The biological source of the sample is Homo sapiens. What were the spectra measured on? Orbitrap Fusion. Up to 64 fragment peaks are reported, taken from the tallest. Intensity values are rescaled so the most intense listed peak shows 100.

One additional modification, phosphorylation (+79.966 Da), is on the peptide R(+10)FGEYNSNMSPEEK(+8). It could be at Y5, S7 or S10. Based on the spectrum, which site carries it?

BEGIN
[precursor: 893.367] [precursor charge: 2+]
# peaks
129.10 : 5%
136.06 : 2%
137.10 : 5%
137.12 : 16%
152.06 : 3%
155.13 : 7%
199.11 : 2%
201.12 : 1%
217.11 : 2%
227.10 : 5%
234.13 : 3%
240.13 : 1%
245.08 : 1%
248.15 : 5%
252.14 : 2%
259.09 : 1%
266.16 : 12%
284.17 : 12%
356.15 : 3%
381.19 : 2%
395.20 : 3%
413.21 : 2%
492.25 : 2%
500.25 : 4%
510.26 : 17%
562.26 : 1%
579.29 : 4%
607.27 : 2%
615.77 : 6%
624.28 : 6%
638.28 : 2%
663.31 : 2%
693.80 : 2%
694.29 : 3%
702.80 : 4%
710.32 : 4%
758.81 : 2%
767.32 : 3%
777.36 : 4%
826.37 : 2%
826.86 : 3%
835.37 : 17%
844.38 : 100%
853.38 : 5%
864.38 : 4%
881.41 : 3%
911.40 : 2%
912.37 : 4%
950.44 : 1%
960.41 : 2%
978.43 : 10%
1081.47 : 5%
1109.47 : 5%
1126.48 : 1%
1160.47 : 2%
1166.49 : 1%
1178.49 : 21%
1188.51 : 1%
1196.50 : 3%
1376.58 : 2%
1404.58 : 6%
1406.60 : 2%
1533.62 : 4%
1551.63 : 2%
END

Ion(s) b7 at 864.38, b8 at 978.43 and b9 at 1109.47: match for S10, no match for S7. Placement on S10 fits b6 at 777.36, b8 at 978.43 and b9 at 1109.47; placement on Y5 does not. site: S10 | peptide: R(+10)FGEYNSNMS(ph)PEEK(+8).

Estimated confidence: 0.99
Peak identities: 137.12 [y1-H2O] | 155.13 [y1] | 199.11 [internal PE-CO] | 227.10 [internal PE] | 259.09 [internal EE] | 266.16 [y2-H2O] | 284.17 [y2] | 356.15 [internal PEE] | 395.20 [y3-H2O] | 413.21 [y3] | 492.25 [y4-H2O] | 500.25 [b4] | 510.26 [y4] | 579.29 [y5-H3PO4] | 638.28 [b11-H3PO4 2+] | 663.31 [b5] | 702.80 [b12-H3PO4 2+] | 710.32 [y6-H3PO4] | 767.32 [b13-H3PO4 2+] | 777.36 [b6] | 844.38 [p-H3PO4 2+] | 864.38 [b7] | 911.40 [y8-H3PO4] | 950.44 [a8] | 960.41 [b8-H2O] | 978.43 [b8] | 1081.47 [a9] | 1109.47 [b9] | 1178.49 [b10-H3PO4] | 1188.51 [y10-H3PO4] | 1404.58 [b12-H3PO4] | 1533.62 [b13-H3PO4]